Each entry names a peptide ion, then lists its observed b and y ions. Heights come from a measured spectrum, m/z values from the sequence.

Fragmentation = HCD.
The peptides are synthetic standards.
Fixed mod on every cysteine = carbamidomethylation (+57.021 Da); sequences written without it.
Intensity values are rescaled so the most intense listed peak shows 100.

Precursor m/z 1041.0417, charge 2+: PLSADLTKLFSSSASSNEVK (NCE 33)
147.1128 25 y1
211.1441 52 b2
246.1812 29 y2
298.1761 55 b3
369.2133 10 b4
484.2402 92 b5
489.2667 14 y4
576.2988 24 y5
597.3243 41 b6
663.3308 34 y6
698.3719 24 b7
734.3679 28 y7
799.4252 9 y15^2+
821.4000 28 y8
826.4669 51 b8
908.4319 41 y9
918.4547 9 b18^2+
939.5510 48 b9
995.4640 59 y10
1086.6194 31 b10
1142.5323 100 y11
1255.6165 77 y12
1383.7114 43 y13
1484.7592 23 y14

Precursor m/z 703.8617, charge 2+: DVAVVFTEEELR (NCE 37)
175.1190 16 y1
215.1026 90 b2
286.1397 100 b3
288.2030 20 y2
385.2082 22 b4
417.2456 8 y3
484.2766 2 b5
546.2882 12 y4
675.3308 9 y5
776.3785 23 y6
923.4469 57 y7
1022.5153 55 y8
1121.5837 13 y9
1192.6208 10 y10

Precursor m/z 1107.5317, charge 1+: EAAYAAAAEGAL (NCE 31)
201.0870 26 b2
203.1390 4 y2
260.1605 6 y3
272.1241 78 b3
435.1874 28 b4
506.2245 54 b5
531.2773 9 y6
577.2617 100 b6
602.3144 6 y7
648.2988 89 b7
719.3359 29 b8
848.3785 8 b9
905.4000 15 b10

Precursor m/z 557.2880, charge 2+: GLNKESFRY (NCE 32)
171.1128 23 b2
182.0812 9 y1
285.1557 9 b3
338.1823 5 y2
413.2507 3 b4
415.2138 21 y6^2+
466.7511 10 b8^2+
472.2352 52 y7^2+
485.2507 10 y3
528.7773 8 y8^2+
542.2933 9 b5
572.2827 73 y4
629.3253 1 b6
701.3253 100 y5
829.4203 37 y6
943.4632 37 y7

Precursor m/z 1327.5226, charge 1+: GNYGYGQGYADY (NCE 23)
392.1565 3 b4
531.2086 3 y4
555.2198 12 b5
588.2300 7 y5
612.2413 5 b6
716.2886 32 y6
740.2998 46 b7
773.3101 100 y7
797.3213 22 b8
936.3734 34 y8
960.3846 66 b9
993.3948 54 y9
1031.4218 53 b10
1146.4487 82 b11
1156.4581 56 y10

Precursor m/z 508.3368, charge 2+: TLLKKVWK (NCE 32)
147.1128 32 y1
215.1390 66 b2
328.2231 8 b3
333.1921 29 y2
344.7289 5 y5^2+
401.2709 34 y6^2+
432.2605 19 y3
435.2840 3 b7^2+
456.3181 2 b4
457.8129 25 y7^2+
560.3555 37 y4
584.4130 10 b5
683.4814 19 b6
688.4504 58 y5
801.5345 100 y6
869.5607 14 b7
914.6186 3 y7

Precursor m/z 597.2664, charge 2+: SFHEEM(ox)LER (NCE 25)
175.1190 6 y1
235.1077 2 b2
304.1616 2 y2
372.1666 17 b3
417.2456 2 y3
480.2162 100 y7^2+
501.2092 7 b4
553.7504 8 y8^2+
564.2810 3 y4
630.2518 3 b5
693.3236 11 y5
777.2872 1 b6
822.3662 25 y6
959.4251 10 y7
1019.4139 3 b8

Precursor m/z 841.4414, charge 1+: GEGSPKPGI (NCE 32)
187.0713 7 b2
244.0928 6 b3
286.1761 100 y3
331.1248 14 b4
414.2711 13 y4
428.1776 16 b5
511.3239 44 y5
556.2725 25 b6
598.3559 5 y6
653.3253 10 b7
655.3774 14 y7
710.3468 6 b8

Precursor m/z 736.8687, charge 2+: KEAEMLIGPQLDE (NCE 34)
148.0604 33 y1
258.1448 10 b2
263.0874 71 y2
329.1819 9 b3
376.1714 13 y3
408.2202 3 b7^2+
436.7310 4 b8^2+
458.2245 15 b4
485.2573 3 b9^2+
504.2300 4 y4
549.2866 2 b10^2+
589.2650 25 b5
601.2828 28 y5
605.8287 3 b11^2+
658.3043 43 y6
702.3491 67 b6
771.3883 12 y7
815.4332 100 b7
872.4546 44 b8
884.4724 2 y8
969.5074 3 b9
1097.5659 31 b10
1210.6500 6 b11
1325.6770 1 b12

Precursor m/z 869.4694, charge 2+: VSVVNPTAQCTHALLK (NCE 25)
147.1128 11 y1
187.1077 5 b2
260.1969 7 y2
286.1761 25 b3
373.2809 4 y3
385.2445 14 b4
444.3181 6 y4
499.2875 20 b5
620.3293 27 y11^2+
677.3508 42 y12^2+
726.8850 26 y13^2+
776.4193 14 y14^2+
842.4553 6 y7
970.5139 9 y8
1041.5510 12 y9
1142.5986 7 y10
1239.6514 100 y11
1353.6943 35 y12
1452.7628 6 y13

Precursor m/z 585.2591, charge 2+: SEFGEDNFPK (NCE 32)
147.1128 10 y1
217.0819 84 b2
244.1656 68 y2
364.1503 4 b3
391.2340 16 y3
477.2218 9 y8^2+
505.2769 21 y4
620.3038 22 y5
749.3464 22 y6
806.3679 100 y7
953.4363 76 y8